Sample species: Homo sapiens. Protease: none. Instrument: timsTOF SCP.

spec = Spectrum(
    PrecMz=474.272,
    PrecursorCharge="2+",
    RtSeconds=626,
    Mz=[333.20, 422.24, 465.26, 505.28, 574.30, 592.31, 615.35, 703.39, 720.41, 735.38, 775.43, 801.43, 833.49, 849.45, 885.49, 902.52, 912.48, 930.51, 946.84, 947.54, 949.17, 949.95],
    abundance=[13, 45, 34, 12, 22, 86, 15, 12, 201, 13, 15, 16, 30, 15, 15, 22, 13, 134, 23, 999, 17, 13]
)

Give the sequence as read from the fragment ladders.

Precursor (2+) at m/z 474.272: neutral mass 946.529 Da.

We read the y series from the C-terminus, starting from water plus a proton (19.018):
y2 333.20: +314.18 = a gap (could be K + W, in either order)
y4 505.28: +172.08 = a gap (could be A + T, in either order)
y5 592.31: +87.03 = S
y6 720.41: +128.10 = K
y7 833.49: +113.08 = L/I
Step from the last y ion to MH+: 114.05 = N

Series: b; read from: N-terminus; start: a proton (1.007):
b(n) 615.35: +614.34 = a gap (residues unknown)
b(n) 801.43: +186.08 = W
Last b ion to MH+ minus water: 128.10 = K

Partial sequence: NLKS[gap 172.08]WK. Mass does not tell L from I, so L stands for either.

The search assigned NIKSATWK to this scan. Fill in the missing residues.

The gap of 172.08 is AT, calculated 172.085.
The peptide's calculated mass is 946.524 Da.

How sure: very likely
Next best: NLKSATWK, long shot
Fragment matches under the best match: y2 333.20 | y4 505.28 | y5-H2O 574.30 | y5 592.31 | b6 615.35 | y6-NH3 703.39 | y6 720.41 | b7 801.43 | y7 833.49 | p 947.54